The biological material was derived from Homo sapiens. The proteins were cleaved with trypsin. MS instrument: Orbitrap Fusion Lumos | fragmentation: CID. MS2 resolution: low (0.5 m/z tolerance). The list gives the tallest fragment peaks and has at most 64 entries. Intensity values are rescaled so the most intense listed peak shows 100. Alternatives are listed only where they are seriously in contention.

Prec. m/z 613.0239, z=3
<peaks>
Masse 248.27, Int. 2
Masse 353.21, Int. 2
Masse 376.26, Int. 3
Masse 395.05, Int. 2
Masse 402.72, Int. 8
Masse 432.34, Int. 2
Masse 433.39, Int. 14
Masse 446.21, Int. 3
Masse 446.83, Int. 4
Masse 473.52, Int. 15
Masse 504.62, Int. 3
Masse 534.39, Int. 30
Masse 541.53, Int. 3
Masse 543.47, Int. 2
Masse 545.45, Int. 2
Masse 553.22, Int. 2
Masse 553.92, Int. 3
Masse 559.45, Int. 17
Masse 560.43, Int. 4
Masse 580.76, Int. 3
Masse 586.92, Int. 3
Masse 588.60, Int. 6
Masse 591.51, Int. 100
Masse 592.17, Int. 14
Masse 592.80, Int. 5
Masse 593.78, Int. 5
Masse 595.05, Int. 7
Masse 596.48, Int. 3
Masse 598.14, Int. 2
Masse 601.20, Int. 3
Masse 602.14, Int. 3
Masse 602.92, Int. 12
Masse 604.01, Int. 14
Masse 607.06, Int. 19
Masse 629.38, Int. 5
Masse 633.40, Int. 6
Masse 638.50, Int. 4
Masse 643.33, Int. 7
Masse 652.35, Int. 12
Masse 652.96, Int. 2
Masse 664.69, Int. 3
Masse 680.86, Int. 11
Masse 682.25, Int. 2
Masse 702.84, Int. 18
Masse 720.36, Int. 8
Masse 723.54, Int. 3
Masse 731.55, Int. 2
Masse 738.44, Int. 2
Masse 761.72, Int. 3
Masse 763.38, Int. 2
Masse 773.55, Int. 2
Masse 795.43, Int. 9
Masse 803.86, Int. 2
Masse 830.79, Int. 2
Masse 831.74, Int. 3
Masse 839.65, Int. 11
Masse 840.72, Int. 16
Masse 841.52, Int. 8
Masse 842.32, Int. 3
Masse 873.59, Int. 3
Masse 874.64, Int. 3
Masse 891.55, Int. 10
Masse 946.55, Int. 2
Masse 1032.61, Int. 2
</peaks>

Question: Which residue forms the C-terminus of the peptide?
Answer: Lysine, i.e. K.

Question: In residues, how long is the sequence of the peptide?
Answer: The peptide is 13 residues long.

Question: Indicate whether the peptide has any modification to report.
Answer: Yes, as follows: a TMT 6/10/11-plex tag on the N-terminus and a TMT 6/10/11-plex tag on K13.

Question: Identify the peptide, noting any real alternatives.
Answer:
1. (tmt)-RSIFASPESVTGK(tmt), very strong

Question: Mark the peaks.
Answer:
376.26	y1
433.39	y2
534.39	y3
633.40	y4
720.36	y5
946.55	y7
891.55	b6
559.45	b8(2+)
602.92	b9(2+)
652.35	b10(2+)
702.84	b11(2+)
731.55	b12(2+)
473.52	b2 or y7(2+)
607.06	p-H2O(3+)